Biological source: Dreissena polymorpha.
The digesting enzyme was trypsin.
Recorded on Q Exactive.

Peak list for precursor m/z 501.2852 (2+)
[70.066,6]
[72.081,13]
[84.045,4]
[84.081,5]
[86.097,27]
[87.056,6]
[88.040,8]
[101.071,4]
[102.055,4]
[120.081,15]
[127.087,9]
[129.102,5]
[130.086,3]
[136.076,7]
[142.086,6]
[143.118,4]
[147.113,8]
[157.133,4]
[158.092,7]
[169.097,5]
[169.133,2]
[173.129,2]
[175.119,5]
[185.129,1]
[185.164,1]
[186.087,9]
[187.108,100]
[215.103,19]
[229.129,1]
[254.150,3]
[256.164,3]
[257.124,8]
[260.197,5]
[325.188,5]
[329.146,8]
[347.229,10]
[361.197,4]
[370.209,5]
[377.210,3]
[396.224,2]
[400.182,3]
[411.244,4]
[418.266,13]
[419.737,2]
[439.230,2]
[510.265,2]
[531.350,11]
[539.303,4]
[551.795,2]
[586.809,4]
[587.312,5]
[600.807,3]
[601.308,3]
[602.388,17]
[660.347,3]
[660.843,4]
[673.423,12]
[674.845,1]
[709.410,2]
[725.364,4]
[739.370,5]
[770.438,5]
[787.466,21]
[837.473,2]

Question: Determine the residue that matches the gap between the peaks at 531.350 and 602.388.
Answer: The residue matching the gap of 71.038 is alanine (A), residue mass 71.037.

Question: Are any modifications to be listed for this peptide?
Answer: None.

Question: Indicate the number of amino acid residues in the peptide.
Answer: A total of 10 residues.

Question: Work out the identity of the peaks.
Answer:
mz,ion
72.081,imm. V
84.081,imm. K-NH3
86.097,imm. L/I
87.056,imm. N
88.040,a_1
129.102,y_1-H2O
130.086,y_1-NH3
147.113,y_1
157.133,internal AI-CO
158.092,internal NA-CO
185.129,internal AI
186.087,internal NA
187.108,a_2
215.103,b_2
256.164,internal AAI
257.124,internal NAA
260.197,y_2
329.146,b_3
347.229,y_3
370.209,internal NAAI
400.182,b_4
418.266,y_4
531.350,y_5
602.388,y_6
673.423,y_7
770.438,y_8-NH3
787.466,y_8

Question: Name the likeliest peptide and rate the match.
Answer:
1. DVNAAIASIK: 99%